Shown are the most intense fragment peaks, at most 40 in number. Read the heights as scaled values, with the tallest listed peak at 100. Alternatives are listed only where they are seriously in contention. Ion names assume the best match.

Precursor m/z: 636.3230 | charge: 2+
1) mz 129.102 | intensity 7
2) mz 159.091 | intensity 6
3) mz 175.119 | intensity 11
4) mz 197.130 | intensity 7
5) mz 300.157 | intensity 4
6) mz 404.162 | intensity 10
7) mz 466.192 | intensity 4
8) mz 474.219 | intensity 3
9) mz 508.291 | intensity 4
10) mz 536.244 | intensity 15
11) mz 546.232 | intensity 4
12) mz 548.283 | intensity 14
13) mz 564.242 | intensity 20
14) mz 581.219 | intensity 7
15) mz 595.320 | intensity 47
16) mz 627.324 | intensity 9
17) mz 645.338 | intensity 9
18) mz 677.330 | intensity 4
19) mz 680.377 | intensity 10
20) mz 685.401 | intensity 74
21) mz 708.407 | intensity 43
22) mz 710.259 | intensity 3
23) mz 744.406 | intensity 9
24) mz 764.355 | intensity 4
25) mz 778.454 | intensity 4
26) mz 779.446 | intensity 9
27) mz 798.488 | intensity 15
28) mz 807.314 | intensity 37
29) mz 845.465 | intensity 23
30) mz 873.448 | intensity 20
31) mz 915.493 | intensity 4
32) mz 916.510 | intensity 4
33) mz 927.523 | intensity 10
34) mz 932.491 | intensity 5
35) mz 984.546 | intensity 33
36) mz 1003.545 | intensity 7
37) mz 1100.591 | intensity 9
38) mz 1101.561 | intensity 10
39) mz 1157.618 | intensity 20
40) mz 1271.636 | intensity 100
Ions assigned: 175.119: y1, 508.291: y4, 595.320: y5, 708.407: y6, 845.465: y7, 932.491: y8, 564.242: b5, 677.330: b6, 764.355: b7, 546.232: b5-H2O, 197.130: a2, 536.244: a5, 627.324: parent-H2O++, 1271.636: parent
Shortlist:
1) (pyro)-QLDSHLSFVSR [confident]
PTMs: cyclisation to pyroglutamate on the N-terminus | Molecular formula: C56H86N16O18 | Calculated mass: 1270.6306 Da | Error: +0.7 ppm | Bonds covered: 6 of 10 | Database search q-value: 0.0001 | Order not shown by the fragments: Q1-D3, F8-S10

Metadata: Species in the dataset: Spodoptera frugiperda and Trichoplusia ni. Conditions of this sample: strain: High Five; material: cells; extract: tryptic peptides, high pH reversed-phase prefractionated; method: MaxQuant Andromeda peak list, HCD FTMS. Digestion: trypsin. Fragment m/z values are singly charged equivalents where a charge could be assigned, and as recorded otherwise.